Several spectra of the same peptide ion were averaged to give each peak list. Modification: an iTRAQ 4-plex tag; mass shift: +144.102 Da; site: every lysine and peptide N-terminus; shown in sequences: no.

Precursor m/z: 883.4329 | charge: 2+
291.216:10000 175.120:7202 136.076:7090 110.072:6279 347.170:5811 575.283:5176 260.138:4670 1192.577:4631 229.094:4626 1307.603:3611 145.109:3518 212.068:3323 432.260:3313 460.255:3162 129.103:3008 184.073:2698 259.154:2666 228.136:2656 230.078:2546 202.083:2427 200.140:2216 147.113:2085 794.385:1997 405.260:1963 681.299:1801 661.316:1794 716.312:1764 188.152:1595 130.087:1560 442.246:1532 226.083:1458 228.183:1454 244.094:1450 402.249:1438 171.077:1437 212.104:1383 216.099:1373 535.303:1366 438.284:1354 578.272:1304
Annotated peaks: y1 at 175.120, y5 at 681.299, y6 at 794.385, y10 at 1192.577, b1 at 260.138, b2 at 347.170, b3 at 460.255, b3-18 at 442.246, a3 at 432.260, imm(Y) at 136.076, intact tag at 145.109
Possible sequences: {"DSINGNNIINYNDR": 0.99}
Calculated mass: 1764.8513 Da

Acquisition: Sampled organism(s): Plasmodium falciparum. Ions fragmented via HCD.